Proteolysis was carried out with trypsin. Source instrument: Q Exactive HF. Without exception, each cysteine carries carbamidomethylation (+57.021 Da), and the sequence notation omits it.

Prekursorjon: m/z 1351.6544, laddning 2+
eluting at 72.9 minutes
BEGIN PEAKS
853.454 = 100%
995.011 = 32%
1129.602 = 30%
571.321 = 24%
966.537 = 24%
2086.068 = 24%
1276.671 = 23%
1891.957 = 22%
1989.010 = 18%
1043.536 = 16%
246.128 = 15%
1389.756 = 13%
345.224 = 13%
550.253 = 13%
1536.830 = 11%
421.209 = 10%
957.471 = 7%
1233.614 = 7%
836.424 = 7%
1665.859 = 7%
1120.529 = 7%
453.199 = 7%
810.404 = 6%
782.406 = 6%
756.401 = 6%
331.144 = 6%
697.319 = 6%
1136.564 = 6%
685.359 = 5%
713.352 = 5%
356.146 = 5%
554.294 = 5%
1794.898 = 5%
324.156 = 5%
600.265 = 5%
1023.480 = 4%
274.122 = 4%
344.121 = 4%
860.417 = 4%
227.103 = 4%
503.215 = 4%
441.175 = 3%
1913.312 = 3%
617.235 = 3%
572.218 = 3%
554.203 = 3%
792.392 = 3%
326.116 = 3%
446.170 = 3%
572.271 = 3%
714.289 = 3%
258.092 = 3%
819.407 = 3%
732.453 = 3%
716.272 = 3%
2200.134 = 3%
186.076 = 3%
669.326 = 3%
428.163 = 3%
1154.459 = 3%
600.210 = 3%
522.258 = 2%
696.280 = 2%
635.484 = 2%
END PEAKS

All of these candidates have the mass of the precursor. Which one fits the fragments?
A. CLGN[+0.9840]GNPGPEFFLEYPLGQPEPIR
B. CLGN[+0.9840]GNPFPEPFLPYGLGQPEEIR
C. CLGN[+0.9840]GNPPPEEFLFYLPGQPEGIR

C: CLGN[+0.9840]GNPPPEEFLFYLPGQPEGIR.

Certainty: firm
Labelled peaks: internal PE 227.103; a2 246.128; b2 274.122; internal PPE 324.156; b3 331.144; internal GN[+0.9840]GN 344.121; y3 345.224; internal PEE 356.146; internal PPPE 421.209; b4-H2O 428.163; b4 446.170; internal PPEE 453.199; internal PEEF 503.215; internal PPPEE 550.253; y5-NH3 554.294; y5 571.321; b6-NH3 600.210; internal PPEEF 600.265; b6 617.235; b7-H2O 696.280; internal PPPEEF 697.319; internal PPEEFL 713.352; b7 714.289; y7 756.401; y8-NH3 836.424; y8 853.454; y9 966.537; y17^2 995.011; y18^2 1043.536; y10 1129.602; y11 1276.671; y12 1389.756; y13 1536.830; y14 1665.859; y15 1794.898; y16 1891.957; y17 1989.010; y18 2086.068